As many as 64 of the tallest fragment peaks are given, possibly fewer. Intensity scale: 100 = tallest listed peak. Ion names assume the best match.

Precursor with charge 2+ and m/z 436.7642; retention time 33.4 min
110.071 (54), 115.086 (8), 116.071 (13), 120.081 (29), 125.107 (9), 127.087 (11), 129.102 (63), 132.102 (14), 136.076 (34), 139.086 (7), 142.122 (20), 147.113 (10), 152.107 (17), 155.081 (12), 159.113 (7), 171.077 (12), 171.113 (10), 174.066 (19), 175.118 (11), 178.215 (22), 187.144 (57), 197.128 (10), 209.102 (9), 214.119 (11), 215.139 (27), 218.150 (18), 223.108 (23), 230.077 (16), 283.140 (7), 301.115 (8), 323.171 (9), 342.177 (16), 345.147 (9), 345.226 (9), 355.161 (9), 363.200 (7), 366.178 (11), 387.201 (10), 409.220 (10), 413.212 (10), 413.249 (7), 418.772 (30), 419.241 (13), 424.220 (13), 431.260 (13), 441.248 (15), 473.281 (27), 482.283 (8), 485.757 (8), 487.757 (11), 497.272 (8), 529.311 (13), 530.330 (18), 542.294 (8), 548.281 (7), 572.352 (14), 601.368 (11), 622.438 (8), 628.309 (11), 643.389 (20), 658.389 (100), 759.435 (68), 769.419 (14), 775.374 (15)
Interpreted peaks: y1 +K = 147.113, y2 +A = 218.150, y4 +NV = 431.260, y5 +V = 530.330, y6 +A = 601.368, y7 +G = 658.389, y8 +T = 759.435, b2 +LT = 215.139, y1-H2O = 129.102, y4-H2O = 413.249, b2-H2O = 197.128, a2 = 187.144, internal-GAVN = 342.177
Peptide: LTGAVNVAK
P(correct): 0.99
PTMs: none | Monoisotopic mass: 871.5127 Da | Precursor error: +1.3 ppm | Bonds covered: 7 of 8 | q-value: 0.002 | From protein: Perilipin-4 (PLIN4, Q96Q06) | Precursor neutral mass: 871.514 Da | Order not shown by the fragments: N6-V7

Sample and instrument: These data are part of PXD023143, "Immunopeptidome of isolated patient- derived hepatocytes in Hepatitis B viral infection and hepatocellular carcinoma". Biological source: Homo sapiens. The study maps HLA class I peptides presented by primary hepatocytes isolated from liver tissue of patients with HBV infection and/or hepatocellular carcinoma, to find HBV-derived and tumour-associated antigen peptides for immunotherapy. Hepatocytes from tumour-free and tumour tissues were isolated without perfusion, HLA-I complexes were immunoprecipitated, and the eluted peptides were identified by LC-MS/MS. Experimental condition: extract: HLA-I bound peptides (immunoprecipitation). Prep note: protease digestion skipped. Spectra were recorded on Orbitrap Fusion Lumos using HCD fragmentation.